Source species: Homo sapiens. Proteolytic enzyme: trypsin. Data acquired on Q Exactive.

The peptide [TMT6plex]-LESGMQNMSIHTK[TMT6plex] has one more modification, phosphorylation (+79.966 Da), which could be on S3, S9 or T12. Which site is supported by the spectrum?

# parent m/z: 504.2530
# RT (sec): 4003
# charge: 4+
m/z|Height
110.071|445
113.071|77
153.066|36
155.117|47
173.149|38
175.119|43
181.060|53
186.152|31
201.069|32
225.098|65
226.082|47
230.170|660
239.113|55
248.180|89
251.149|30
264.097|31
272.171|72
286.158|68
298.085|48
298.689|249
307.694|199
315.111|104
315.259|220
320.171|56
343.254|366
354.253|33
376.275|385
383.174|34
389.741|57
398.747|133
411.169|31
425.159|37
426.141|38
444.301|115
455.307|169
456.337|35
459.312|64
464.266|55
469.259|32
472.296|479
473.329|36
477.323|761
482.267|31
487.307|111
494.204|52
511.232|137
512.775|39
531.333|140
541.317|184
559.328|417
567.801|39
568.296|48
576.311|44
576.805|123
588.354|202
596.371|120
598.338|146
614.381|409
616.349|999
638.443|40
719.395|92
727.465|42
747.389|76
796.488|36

Modification at S9 explains y3^2 at 307.694, y2 at 477.323 and y3 at 614.381; modification at T12 does not. Judged by b3 at 559.328, b4 at 616.349 and b5 at 747.389, the fit is to S9 and not to S3. The modification is located at S9, i.e. [TMT6plex]-LESGMQNMS[Phospho]IHTK[TMT6plex].

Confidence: very high, 99%
Peak assignments: imm H = 110.07; tag ion = 230.17; HT internal = 239.11; IH internal = 251.15; y3-H2O^2 = 298.69; y3^2 = 307.69; a1 = 315.26; b1 = 343.25; y1 = 376.28; y5-H3PO4^2 = 398.75; a2 = 444.30; y2-H2O = 459.31; y6-H3PO4^2 = 464.27; b2 = 472.30; y2 = 477.32; a3 = 531.33; b3-H2O = 541.32; b3 = 559.33; a4 = 588.35; y3-H2O = 596.37; b4-H2O = 598.34; y3 = 614.38; b4 = 616.35; a5 = 719.40; y4 = 727.47; b5 = 747.39; y5-H3PO4 = 796.49